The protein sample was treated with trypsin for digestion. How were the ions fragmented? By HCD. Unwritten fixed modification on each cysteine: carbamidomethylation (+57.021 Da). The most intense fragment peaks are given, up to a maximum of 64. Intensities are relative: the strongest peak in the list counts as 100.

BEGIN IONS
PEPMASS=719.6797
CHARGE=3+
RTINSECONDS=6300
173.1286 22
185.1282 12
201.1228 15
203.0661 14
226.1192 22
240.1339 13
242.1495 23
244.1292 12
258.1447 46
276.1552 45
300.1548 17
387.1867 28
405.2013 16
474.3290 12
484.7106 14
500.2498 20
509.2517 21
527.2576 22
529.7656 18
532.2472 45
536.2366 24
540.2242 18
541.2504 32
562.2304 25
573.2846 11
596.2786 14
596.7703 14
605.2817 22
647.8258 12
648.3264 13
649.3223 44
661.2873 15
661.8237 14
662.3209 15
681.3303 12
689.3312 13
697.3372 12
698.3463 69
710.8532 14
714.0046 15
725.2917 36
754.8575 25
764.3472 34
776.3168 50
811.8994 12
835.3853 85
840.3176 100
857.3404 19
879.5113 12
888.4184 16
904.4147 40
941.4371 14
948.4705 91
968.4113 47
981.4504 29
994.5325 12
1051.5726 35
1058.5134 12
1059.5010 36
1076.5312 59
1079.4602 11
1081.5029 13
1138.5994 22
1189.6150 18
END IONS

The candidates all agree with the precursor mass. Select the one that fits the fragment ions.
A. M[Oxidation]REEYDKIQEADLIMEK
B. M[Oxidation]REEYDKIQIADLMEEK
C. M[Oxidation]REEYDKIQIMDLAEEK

Which one? B, M[Oxidation]REEYDKIQIADLMEEK. b and y ions with a match: 13 for A, 21 for B and 16 for C.

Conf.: 0.99
Marked peaks:
185.13 → int. IA
242.15 → int. IQ
244.13 → int. DK
258.14 → y2-H2O
276.16 → y2
300.15 → int. IAD
387.19 → y3-H2O
405.20 → y3
484.71 → b7++
529.77 → y9-H2O++
532.25 → b8-H2O++
536.24 → y4
541.25 → b8++
562.23 → b4
596.28 → b9-H2O++
596.77 → b9-NH3++
605.28 → b9++
649.32 → y5
661.82 → b10++
662.32 → b10++ M+1
697.34 → b11++
698.35 → prec-CH4SO+++
714.00 → prec-NH3+++
725.29 → b5
754.86 → b12++
764.35 → y6
776.32 → b6-CH4SO
835.39 → y7
840.32 → b6
904.41 → b7-CH4SO
941.44 → b15++
948.47 → y8
968.41 → b7
1058.51 → y9-H2O
1059.50 → y9-NH3
1076.53 → y9
1081.50 → b8
1189.62 → y10